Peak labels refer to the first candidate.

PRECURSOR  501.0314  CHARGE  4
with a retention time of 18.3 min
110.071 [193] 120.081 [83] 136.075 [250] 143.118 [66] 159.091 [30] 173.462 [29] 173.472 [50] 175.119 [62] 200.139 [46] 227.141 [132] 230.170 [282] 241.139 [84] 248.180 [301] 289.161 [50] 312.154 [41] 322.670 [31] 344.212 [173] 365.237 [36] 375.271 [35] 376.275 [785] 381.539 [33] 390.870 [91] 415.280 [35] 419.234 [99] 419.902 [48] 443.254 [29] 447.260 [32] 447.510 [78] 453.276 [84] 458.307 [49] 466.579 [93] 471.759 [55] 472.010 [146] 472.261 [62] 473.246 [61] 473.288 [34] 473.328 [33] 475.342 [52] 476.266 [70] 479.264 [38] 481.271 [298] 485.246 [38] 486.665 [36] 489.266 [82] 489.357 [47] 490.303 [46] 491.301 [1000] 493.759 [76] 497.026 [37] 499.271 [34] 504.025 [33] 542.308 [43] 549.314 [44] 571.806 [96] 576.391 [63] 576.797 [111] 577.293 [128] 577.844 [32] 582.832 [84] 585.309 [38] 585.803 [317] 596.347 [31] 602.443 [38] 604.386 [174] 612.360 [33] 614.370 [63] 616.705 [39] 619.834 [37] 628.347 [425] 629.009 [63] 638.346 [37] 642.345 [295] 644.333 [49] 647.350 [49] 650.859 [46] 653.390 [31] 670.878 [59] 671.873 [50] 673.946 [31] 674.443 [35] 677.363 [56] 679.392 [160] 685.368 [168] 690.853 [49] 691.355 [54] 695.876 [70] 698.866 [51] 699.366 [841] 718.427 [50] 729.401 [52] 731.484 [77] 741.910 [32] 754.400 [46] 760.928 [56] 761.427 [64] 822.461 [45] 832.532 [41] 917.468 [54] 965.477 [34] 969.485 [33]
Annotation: 376.275 = y1 +K[TMT6plex], 491.301 = y2 +D, 604.386 = y3 +I, 718.427 = y4 +N, 679.392 = y9 2+, 760.928 = y10 2+ +Y, 344.212 = b1 +[TMT6plex]-N, 481.271 = b2 +H, 241.139 = b2 2+, 644.333 = b3 +Y, 322.670 = b3 2+, 493.759 = b5 2+ +WR, 585.803 = b7 2+ +PS, 390.870 = b7 3+, 642.345 = b8 2+ +I, 699.366 = b9 2+ +N, 466.579 = b9 3+, 473.288 = y2-H2O, 577.844 = y8-NH3 2+, 670.878 = y9-NH3 2+, 969.485 = b5-NH3, 485.246 = b5-NH3 2+, 576.797 = b7-H2O 2+, 577.293 = b7-NH3 2+, 690.853 = b9-NH3 2+, 453.276 = a2, 110.071 = imm(H), 136.075 = imm(Y), 159.091 = imm(W), 230.170 = cleaved tag, 691.355 = b9-NH3 2+ iso1, 761.427 = y10 2+ iso1
Candidate peptides:
1. [TMT6plex]-NHYWRPSINIDK[TMT6plex] (prob. 99%)
Modifications: a TMT 6/10/11-plex tag on the N-terminus and a TMT 6/10/11-plex tag on K12
Theoretical neutral mass: 2000.0998 Da
Error: -1.6 ppm
Bonds covered: 9 of 11
Taxon: Chaetomium thermophilum

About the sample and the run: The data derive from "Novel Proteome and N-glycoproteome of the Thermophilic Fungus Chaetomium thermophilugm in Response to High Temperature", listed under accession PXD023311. The sample was taken from Thermochaetoides thermophila. Conditions of this sample: strain: CGMCC 3.17990; material: mycelium; medium: CCM medium; time: 3 days growth; temperature: 30, 50 and 55 °C mixed in one TMT set; fraction: 17. Digestion enzyme: trypsin. Precursors were fragmented using HCD; instrument: Q Exactive Plus.